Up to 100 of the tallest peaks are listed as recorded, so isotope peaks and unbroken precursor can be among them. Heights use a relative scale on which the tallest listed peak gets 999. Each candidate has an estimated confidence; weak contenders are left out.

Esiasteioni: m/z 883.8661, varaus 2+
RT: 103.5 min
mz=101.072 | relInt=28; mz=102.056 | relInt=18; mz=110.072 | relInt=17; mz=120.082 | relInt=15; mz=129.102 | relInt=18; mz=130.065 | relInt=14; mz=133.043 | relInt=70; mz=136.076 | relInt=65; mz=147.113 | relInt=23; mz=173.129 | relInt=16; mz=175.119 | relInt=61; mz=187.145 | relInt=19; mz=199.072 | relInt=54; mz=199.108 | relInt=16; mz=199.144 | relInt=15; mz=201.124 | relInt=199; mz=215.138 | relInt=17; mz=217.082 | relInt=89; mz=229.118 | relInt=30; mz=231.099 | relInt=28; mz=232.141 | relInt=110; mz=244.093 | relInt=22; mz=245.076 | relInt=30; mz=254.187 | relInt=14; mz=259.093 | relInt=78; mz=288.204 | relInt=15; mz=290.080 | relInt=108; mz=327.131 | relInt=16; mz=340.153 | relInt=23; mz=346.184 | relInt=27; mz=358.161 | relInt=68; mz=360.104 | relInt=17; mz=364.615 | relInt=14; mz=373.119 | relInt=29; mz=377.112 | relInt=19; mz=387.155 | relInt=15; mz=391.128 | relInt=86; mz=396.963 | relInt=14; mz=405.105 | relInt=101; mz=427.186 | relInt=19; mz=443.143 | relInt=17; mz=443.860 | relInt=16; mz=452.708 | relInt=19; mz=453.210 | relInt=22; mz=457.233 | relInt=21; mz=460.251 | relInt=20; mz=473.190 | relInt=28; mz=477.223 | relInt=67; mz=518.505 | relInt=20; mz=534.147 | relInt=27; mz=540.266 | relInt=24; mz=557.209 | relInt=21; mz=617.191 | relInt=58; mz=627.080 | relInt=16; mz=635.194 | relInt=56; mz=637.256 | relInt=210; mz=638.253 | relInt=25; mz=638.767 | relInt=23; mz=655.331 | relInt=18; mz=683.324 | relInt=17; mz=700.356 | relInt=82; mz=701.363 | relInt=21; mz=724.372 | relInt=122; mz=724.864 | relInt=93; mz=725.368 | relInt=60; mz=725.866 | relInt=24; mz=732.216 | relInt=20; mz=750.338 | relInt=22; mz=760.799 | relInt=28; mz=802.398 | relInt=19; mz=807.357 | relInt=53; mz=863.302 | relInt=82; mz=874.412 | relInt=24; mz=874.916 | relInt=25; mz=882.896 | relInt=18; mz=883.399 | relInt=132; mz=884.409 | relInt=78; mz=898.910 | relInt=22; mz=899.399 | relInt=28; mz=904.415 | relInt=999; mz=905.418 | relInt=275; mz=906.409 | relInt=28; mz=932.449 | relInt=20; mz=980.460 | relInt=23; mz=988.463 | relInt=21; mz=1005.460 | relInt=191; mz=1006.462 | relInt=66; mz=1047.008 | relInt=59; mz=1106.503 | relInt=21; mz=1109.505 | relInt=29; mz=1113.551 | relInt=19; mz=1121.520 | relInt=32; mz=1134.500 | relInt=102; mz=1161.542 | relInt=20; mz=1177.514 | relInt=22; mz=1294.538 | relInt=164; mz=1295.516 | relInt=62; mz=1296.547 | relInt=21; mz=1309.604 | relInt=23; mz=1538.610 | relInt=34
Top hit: DIN[+0.9840]EC[+57.0215]ETPGIC[+57.0215]MNGR - good, 95%
PTMs: deamidation on N3, carbamidomethylation on C5 and carbamidomethylation on C11
Theoretical neutral mass: 1765.7070 Da
Mass error: +6.0 ppm
Protein match: Fibrillin-1 (FBN1, P35555)
Protein positions: 613-627
Observed mass: 1765.718 Da
What each peak is:
ion	m/z
y8+	904.42
y8+ iso1	905.42
y5+	637.26
a2+	201.12
y9+	1005.46
y11+	1294.54
y2+	232.14
internal EC[+57.0215]	290.08
y10+	1134.50
internal N[+0.9840]EC[+57.0215]	405.11
internal N[+0.9840]E-CO	217.08
internal C[+57.0215]ET	391.13
b7+	863.30
immonium C(cam)	133.04
internal IN[+0.9840]E	358.16
y4+	477.22
y9+ iso1	1006.46
y1+	175.12
y7+	807.36
y13+	1538.61
b2+	229.12
internal N[+0.9840]E	245.08
internal C[+57.0215]ET-H2O	373.12
y13-H2O++	760.80
internal ET	231.10
b4+	473.19
y3+	346.18
internal N[+0.9840]EC[+57.0215]E	534.15
y11-H2O++	638.77
internal IN[+0.9840]E-H2O	340.15
y6+	750.34
y8++	452.71
immonium E	102.06
internal TP	199.11

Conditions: Source species: Homo sapiens. The sample: material: colorectal tissue, microdissected cells (FFPE); clinical group: adenoma. The proteins underwent trypsin digestion. Fragmented using HCD.